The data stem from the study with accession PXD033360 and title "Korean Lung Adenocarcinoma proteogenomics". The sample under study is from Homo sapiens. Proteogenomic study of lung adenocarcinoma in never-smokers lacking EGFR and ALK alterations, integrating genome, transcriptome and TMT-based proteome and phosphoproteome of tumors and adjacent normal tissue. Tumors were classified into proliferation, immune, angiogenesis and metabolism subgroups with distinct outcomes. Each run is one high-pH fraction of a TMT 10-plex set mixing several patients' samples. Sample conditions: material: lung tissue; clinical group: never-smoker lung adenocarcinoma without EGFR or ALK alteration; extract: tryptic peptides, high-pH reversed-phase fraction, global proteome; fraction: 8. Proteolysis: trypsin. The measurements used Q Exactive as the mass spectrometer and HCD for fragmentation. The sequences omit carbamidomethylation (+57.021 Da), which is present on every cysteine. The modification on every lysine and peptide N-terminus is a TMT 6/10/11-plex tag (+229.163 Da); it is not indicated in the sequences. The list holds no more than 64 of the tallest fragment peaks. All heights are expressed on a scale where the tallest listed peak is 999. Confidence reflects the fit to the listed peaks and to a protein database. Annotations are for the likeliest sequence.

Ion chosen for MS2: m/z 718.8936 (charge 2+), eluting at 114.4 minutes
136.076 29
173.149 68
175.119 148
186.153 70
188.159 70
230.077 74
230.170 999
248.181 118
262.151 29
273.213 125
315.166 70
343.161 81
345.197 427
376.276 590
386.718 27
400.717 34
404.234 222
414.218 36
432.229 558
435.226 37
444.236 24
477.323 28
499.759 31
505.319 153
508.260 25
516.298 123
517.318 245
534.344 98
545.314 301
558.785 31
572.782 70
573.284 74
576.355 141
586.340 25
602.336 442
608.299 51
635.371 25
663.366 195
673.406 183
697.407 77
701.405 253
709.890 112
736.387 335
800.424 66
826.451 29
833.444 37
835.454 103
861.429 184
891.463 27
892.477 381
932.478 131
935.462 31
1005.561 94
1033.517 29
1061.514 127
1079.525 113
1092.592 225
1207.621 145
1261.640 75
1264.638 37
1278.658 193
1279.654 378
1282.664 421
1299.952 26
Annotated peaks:
  230.170 tag ion
  376.276 y1+
  432.229 b2+
  602.336 b4+
  345.197 b1+
  892.477 y6+
  736.387 y4+
  545.314 b3+
  701.405 b5+
  517.318 a3+
  1092.592 y8+
  404.234 a2+
  861.429 b6+
  673.406 a5+
  505.319 y2+
  576.355 y3+
  932.478 b7+
  1061.514 b8+
  709.890 p-H2O++
  835.454 y5+
  1005.561 y7+
  833.444 a6+
  414.218 b2-H2O+
  1033.517 a8+
Best candidate: DSIGVCAEK (prob. 0.99)
Elemental formula: C55[13C]8H107N13[15N]2O20S | Theoretical neutral mass: 1435.7747 Da | Cleavages seen: 8 of 8 | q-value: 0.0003 | From protein: Cytokine receptor-like factor 3 (CRLF3, Q8IUI8) | Taxon: Homo sapiens | Precursor neutral mass: 1435.773 Da | Residues whose order the peaks leave open: none